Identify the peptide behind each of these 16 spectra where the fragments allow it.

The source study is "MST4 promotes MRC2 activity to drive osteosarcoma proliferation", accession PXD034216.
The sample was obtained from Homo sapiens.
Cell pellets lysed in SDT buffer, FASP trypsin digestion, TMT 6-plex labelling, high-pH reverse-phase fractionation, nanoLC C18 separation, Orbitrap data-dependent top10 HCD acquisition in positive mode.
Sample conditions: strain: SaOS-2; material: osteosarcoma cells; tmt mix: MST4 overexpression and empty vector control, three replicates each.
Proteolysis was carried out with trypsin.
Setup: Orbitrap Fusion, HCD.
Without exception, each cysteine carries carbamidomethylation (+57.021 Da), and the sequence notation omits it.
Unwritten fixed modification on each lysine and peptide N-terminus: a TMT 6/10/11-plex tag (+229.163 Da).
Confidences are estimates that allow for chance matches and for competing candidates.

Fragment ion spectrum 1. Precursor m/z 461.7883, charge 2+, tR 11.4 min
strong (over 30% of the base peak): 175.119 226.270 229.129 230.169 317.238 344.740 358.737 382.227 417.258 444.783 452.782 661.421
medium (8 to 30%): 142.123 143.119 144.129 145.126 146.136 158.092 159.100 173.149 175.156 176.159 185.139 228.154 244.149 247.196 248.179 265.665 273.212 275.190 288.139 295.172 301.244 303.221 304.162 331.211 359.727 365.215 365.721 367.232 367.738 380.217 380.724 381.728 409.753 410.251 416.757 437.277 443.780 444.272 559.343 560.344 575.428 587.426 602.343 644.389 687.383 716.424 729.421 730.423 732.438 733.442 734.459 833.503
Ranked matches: no confident match

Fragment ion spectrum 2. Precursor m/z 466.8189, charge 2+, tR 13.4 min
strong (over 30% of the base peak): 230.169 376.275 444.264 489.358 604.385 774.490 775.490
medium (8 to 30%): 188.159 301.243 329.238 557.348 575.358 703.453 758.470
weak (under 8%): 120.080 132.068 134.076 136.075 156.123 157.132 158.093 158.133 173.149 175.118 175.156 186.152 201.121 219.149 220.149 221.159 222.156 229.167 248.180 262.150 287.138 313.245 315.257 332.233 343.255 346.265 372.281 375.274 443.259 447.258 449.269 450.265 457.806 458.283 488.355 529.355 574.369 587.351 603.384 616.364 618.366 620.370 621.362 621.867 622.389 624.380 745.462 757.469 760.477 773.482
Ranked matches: no confident match

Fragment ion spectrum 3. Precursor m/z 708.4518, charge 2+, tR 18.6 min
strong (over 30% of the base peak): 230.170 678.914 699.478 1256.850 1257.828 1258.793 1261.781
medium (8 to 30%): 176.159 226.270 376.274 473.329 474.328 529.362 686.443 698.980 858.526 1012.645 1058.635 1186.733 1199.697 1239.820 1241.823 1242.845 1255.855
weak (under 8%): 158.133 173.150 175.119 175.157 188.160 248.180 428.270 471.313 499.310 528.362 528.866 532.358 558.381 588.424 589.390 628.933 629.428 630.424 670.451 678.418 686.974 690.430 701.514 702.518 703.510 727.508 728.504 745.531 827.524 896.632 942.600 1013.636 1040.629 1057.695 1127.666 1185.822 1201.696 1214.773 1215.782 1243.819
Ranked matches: unassigned

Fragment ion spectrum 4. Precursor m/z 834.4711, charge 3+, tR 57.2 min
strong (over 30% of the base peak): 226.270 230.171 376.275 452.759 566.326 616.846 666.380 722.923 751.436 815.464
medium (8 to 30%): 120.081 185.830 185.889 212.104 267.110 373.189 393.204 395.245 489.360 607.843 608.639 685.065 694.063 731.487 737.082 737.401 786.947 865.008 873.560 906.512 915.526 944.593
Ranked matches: no confident match

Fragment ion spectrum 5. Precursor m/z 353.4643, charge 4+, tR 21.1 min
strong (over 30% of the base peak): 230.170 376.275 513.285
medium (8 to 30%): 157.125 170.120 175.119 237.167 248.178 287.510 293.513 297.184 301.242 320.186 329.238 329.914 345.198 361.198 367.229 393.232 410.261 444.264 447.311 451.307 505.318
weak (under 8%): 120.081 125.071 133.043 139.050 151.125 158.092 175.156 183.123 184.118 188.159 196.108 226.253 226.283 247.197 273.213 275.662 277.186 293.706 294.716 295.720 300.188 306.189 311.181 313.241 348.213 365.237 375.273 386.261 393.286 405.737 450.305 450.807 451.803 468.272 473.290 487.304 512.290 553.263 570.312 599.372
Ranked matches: no reliable match

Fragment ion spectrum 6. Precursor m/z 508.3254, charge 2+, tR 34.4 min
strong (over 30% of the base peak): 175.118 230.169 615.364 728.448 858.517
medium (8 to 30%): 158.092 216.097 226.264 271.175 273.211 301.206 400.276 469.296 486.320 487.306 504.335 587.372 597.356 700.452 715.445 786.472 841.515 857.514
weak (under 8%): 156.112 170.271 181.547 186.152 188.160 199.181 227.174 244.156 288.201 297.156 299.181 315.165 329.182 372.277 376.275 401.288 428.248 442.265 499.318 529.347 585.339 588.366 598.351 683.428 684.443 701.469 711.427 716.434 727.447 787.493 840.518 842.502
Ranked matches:
- AVSQLIR 90%
Formula: C42[13C]4H83N12[15N]O12
Protein: Exocyst complex component 8 (EXOC8, Q8IYI6)
Peak annotations: 175.118 -> y1; 615.364 -> b4; 728.448 -> b5; 230.169 -> cleaved tag; 487.306 -> b3; 400.276 -> b2; 301.206 -> b1; 715.445 -> y6; 158.092 -> y1-NH3; 271.175 -> y2-NH3; 597.356 -> b4-H2O; 587.372 -> a4; 273.211 -> a1; 700.452 -> a5; 469.296 -> b3-H2O; 216.097 -> int SQ; 401.288 -> y3; 288.201 -> y2; 329.182 -> int SQL; 199.181 -> int LI-CO; 499.318 -> p-H2O(2+); 711.427 -> b5-NH3; 529.347 -> y4; 428.248 -> int VSQL; 315.165 -> int VSQ; 372.277 -> a2; 227.174 -> int LI; 442.265 -> int SQLI; 297.156 -> int VSQ-H2O

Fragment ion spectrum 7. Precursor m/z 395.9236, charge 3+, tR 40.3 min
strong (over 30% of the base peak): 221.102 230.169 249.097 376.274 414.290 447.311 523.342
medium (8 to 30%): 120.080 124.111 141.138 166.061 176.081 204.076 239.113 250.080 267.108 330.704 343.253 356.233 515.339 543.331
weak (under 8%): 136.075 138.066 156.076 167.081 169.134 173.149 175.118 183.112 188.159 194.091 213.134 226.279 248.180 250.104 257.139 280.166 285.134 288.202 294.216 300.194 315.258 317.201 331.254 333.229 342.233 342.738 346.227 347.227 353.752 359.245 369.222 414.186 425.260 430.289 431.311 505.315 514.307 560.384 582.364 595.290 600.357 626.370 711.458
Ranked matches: no confident match

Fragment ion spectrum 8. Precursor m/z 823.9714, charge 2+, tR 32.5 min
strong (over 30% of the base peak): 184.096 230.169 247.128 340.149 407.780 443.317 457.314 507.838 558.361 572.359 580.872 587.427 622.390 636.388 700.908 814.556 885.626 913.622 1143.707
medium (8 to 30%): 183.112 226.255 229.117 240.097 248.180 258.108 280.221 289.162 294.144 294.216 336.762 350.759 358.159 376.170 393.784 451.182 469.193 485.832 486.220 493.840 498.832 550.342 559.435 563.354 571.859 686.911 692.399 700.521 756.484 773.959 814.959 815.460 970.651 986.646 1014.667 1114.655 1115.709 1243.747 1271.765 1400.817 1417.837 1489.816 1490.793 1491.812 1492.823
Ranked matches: no reliable match

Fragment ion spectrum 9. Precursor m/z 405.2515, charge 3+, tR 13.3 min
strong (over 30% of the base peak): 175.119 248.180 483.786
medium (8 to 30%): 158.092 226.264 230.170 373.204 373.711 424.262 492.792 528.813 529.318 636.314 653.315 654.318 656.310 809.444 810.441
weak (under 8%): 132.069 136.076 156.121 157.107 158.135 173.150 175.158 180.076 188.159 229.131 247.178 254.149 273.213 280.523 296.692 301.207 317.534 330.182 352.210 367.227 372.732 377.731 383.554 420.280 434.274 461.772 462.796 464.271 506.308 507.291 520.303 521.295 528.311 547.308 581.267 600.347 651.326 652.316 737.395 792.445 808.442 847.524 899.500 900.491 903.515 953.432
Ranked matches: no peptide assigned

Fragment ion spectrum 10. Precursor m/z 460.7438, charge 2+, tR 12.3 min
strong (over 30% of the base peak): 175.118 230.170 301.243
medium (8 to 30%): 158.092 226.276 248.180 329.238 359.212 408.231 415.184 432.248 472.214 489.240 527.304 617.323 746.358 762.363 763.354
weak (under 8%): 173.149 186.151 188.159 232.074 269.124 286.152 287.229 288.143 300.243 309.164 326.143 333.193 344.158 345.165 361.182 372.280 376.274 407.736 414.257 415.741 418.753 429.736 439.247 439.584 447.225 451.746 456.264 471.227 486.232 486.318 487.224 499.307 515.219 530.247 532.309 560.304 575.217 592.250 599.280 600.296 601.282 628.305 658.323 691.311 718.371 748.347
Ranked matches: no confident match

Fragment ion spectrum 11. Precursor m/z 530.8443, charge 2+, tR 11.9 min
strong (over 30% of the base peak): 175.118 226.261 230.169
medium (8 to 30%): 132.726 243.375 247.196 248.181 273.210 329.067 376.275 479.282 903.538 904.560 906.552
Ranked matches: unknown

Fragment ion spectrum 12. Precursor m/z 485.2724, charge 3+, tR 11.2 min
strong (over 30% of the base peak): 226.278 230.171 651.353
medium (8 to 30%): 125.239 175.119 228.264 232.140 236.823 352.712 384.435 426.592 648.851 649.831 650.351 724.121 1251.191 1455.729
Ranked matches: no reliable match

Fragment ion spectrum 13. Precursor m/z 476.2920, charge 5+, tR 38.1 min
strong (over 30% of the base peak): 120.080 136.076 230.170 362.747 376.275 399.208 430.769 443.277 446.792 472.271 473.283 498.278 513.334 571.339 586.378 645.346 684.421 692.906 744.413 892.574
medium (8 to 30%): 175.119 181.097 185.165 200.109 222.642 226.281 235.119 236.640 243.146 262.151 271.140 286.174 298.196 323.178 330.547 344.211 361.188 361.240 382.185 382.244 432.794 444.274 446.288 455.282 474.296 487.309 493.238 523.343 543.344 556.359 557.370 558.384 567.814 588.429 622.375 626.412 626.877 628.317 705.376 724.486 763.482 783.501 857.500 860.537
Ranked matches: not identified

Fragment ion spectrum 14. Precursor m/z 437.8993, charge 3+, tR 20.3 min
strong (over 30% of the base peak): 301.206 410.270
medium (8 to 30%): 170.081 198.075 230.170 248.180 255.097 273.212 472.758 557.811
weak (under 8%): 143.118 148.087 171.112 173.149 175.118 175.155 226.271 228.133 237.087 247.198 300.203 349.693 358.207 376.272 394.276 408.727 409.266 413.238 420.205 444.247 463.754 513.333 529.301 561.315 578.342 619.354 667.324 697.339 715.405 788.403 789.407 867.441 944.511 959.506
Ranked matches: not identified

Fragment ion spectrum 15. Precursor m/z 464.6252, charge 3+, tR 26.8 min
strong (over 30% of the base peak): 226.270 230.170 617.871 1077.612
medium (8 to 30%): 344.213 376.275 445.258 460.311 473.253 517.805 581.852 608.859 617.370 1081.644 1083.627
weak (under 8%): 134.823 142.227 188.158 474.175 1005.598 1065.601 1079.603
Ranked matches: no reliable match

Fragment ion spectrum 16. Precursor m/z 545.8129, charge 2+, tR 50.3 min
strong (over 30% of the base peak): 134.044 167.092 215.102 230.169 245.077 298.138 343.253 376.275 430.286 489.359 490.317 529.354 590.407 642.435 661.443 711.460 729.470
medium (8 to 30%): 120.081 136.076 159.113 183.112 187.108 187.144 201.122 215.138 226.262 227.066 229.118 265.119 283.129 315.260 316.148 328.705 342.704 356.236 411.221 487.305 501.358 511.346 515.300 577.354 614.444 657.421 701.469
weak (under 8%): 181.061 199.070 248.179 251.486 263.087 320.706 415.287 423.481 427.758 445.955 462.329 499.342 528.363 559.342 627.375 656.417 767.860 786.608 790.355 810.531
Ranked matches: unassigned